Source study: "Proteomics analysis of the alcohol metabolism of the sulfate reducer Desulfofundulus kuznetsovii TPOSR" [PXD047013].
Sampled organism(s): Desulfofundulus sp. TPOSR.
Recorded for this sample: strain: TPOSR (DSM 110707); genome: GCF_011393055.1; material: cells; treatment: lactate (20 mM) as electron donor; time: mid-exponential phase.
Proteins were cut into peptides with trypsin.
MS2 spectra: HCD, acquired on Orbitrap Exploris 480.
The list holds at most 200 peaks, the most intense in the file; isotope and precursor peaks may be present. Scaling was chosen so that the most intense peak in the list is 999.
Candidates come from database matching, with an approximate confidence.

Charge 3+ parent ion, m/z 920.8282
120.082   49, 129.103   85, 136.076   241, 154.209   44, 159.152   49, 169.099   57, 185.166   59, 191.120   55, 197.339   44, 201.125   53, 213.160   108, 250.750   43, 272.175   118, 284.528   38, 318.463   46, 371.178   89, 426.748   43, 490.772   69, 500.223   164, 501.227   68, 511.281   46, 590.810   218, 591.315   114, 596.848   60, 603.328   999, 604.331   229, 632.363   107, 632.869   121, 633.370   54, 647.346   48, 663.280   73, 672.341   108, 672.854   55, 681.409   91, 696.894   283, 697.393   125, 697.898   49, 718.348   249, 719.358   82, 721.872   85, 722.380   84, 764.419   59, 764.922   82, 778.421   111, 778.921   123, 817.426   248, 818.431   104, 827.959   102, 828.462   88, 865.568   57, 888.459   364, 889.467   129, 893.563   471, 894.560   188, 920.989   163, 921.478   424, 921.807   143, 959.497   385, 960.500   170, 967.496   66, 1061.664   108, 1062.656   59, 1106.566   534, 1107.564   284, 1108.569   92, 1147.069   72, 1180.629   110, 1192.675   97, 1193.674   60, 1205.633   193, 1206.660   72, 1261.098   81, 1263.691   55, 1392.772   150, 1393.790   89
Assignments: 120.082 = imm(F), 136.076 = imm(Y), 169.099 = internal-PA, 185.166 = a2, 213.160 = b2, 272.175 = y2, 371.178 = internal-PAMA, 500.223 = internal-PAMAE, 501.227 = internal-PAMAE iso1, 596.848 = b11^2, 603.328 = y5, 604.331 = y5 iso1, 632.363 = b12^2, 632.869 = b12^2 iso1, 633.370 = b12^2 iso2, 663.280 = internal-PAMAEY, 681.409 = internal-PLRSNI, 696.894 = b13^2, 697.393 = b13^2 iso1, 697.898 = b13^2 iso2, 718.348 = y6, 778.421 = b14^2, 778.921 = b14^2 iso1, 817.426 = y7, 818.431 = y7 iso1, 827.959 = b15^2, 828.462 = b15^2 iso1, 865.568 = a8, 888.459 = y8, 889.467 = y8 iso1, 893.563 = b8, 894.560 = b8 iso1, 959.497 = y9, 960.500 = y9 iso1, 1061.664 = b10, 1106.566 = y10, 1107.564 = y10 iso1, 1108.569 = y10 iso2, 1192.675 = b11, 1193.674 = b11 iso1, 1205.633 = y11, 1392.772 = b13
First choice: VLPLRSNIPAMAEYVFAAVDPSFPR
Assignment confidence: confident
Alternatives: none
Modifications: none | Chemical formula: C128H198N32O34S | Explained intensity: 72% | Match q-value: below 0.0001 | From protein: Aconitase (SAMN02745219_01632, A0A1M6G4Z4) | Location: 489-513